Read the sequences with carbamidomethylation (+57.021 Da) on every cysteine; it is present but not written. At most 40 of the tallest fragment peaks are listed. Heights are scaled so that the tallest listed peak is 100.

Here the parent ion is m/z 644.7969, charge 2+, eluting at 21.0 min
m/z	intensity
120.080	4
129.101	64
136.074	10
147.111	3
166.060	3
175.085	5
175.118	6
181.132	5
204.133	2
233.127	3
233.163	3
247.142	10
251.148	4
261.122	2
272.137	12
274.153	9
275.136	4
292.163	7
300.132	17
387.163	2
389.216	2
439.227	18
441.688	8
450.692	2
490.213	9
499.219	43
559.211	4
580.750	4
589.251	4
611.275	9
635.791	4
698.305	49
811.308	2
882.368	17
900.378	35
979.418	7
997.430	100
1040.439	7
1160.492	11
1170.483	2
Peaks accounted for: y8 997.43, y6 698.31, y8++ 499.22, y7 900.38, y3 439.23, y7-H2O 882.37, int. PW[Oxidation] 300.13, int. PW[Oxidation]-CO 272.14, y9 1160.49, immonium Y 136.07, b2-H2O 274.15, y5 611.28, y8-H2O++ 490.21, y7-H2O++ 441.69, b2 292.16, y8-H2O 979.42, y1 175.12, y9++ 580.75, prec-H2O++ 635.79, int. PW[Oxidation]SGD 559.21, b2-NH3 275.14, int. YP-CO 233.13, int. YP 261.12, y7++ 450.69, int. PW[Oxidation]S 387.16, b3 389.22
Best match: KYPW[Oxidation]SGDYTR (confidence 0.90)
Modifications: oxidation on W4
Molecular formula: C59H81N15O18
Error: -7.1 ppm
Intensity explained: 77%
Bonds covered: 7 of 9
From protein: GldJ (gldJ, A5FJM9)
Position in protein: 295-304
Observed mass: 1287.579 Da
Stretches of unproven order: G6-D7, Y8-T9

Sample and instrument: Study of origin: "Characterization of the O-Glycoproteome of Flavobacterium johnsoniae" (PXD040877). Sample from Flavobacterium johnsoniae UW101. Experimental condition: strain: UW101; material: soluble fraction; extract: SDS-PAGE gel bands, trypsin digest. Proteins were digested with trypsin. MS used: Orbitrap Fusion Lumos.